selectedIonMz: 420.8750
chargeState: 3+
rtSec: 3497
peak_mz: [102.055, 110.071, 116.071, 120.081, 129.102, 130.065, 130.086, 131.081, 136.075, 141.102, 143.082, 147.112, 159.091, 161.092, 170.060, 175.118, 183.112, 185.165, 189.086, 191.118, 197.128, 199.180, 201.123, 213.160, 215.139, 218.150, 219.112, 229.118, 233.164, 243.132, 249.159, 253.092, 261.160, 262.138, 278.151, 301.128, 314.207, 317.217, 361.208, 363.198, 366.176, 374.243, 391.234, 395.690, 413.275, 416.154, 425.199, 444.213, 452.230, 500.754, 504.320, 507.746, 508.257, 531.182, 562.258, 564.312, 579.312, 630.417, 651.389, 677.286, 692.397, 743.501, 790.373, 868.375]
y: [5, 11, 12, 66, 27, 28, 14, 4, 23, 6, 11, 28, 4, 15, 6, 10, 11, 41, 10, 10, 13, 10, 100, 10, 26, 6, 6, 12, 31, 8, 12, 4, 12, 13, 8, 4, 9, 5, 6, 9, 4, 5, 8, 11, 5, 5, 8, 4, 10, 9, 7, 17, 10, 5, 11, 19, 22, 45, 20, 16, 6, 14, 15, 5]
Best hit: DLELLDHYDK, 99%
Monoisotopic mass: 1259.6034 Da | Matched intensity: 36% | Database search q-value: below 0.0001 | Neutral mass: 1259.603 Da | Residues the ladder does not order: D1-L2
Marked peaks: E immonium = 102.055 | H immonium = 110.071 | y1-H2O = 129.102 | y1-NH3 = 130.086 | Y immonium = 136.075 | y1 = 147.112 | a2 = 201.123 | b2 = 229.118 | y2 = 262.138 | int. LDH = 366.176 | y6(2+) = 395.690 | int. DHY = 416.154 | y3 = 425.199 | y7(2+) = 452.230 | y8-H2O(2+) = 507.746 | int. DHYD = 531.182 | y4 = 562.258 | y5 = 677.286 | y6 = 790.373
Likely interfering peptide: VLSLLVAK/2 at m/z 421.79, with b2 = 213.160 | y2 = 218.150 | y3 = 317.217 | b4 = 413.275 | y6 = 630.417 | y7 = 743.501

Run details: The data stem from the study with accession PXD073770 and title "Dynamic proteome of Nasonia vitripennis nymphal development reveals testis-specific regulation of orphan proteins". Organism of origin: Nasonia vitripennis. Proteins were subjected to digestion with trypsin. Instrument | Q Exactive HF.